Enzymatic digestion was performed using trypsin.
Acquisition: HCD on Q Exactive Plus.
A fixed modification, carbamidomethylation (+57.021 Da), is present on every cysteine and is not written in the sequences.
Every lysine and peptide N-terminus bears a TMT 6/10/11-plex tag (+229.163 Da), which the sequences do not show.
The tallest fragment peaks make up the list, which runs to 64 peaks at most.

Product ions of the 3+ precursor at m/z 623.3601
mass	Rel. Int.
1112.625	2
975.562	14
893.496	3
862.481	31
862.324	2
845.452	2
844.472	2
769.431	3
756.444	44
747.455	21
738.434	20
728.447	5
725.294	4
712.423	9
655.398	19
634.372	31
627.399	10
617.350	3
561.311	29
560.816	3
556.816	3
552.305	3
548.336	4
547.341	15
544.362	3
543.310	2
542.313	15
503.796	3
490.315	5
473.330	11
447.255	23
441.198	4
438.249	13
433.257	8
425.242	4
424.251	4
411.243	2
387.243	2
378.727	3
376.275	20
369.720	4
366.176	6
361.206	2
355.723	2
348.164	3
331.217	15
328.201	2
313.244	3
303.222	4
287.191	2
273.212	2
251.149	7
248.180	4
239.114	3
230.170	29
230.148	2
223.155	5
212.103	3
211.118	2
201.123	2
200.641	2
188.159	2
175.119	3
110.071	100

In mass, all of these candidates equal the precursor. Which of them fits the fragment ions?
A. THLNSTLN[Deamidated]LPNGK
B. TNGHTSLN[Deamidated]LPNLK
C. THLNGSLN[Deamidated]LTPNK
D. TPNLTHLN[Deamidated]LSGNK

TPNLTHLN[Deamidated]LSGNK, choice D. Count the b and y ions that match: 4 for A, 4 for B, 4 for C and 18 for D.

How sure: confident, 99%
Assignments: immonium H (110.071); internal LS (201.123); internal TH-CO (211.118); internal PN (212.103); internal HL-CO (223.155); cleaved tag (230.170); internal TH (239.114); internal HL (251.149); a1 (303.222); b1 (331.217); internal HLN[Deamidated] (366.176); y1 (376.275); b6-H2O 2+ (438.249); b6 2+ (447.255); y2 (490.315); b7 2+ (503.796); b3 (542.313); y3 (547.341); b8-H2O 2+ (552.305); y8 2+ (556.816); b8 2+ (561.311); precursor-H2O 3+ (617.350); a4 (627.399); y4 (634.372); b4 (655.398); a5 (728.447); b5-H2O (738.434); y5 (747.455); b5 (756.444); y12 2+ (769.431); y6-H2O (844.472); y6-NH3 (845.452); y6 (862.481); b6 (893.496); y7 (975.562); y8 (1112.625)